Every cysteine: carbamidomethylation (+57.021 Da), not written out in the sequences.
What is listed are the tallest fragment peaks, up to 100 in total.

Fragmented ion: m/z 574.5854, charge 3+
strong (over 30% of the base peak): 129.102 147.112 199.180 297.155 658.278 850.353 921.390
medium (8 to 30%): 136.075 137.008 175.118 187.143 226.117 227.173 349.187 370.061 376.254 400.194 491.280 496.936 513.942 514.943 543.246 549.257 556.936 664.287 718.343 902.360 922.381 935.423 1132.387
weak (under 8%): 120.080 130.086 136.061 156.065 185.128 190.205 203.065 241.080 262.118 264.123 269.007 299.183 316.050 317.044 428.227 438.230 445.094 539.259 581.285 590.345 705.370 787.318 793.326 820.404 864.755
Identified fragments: [(147.112, "y1"), (376.254, "y3"), (491.280, "y4"), (590.345, "y5"), (705.370, "y6"), (820.404, "y7"), (935.423, "y8"), (299.183, "b3"), (428.227, "b4"), (543.246, "b5"), (658.278, "b6"), (787.318, "b7"), (902.360, "b8"), (1132.387, "b10"), (129.102, "y1-H2O"), (130.086, "y1-NH3")]
Leading candidate: RAAEDDEDDDVDTKK
Certainty: near certain, 99%
PTMs: none; Mass error: -2.5 ppm; Matched intensity: 31%; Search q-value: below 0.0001

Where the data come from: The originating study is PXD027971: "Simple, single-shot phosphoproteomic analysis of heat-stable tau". The study's record names Macaca mulatta and Rattus norvegicus. Heat-stable (boiled, high salt, beta-mercaptoethanol) brain lysate; DTT or TCEP reduction, iodoacetamide alkylation, trypsin digestion, C18 desalting; total or TiO2-enriched phosphopeptides; nanoAcquity C18 140 min gradient, Q Exactive Plus, top-20 DDA HCD. Sample details: material: dorsolateral prefrontal cortex; time: 28.6 years of age; age group: aged; extract: heat-stable fraction, total lysate (unenriched). For digestion, trypsin was used.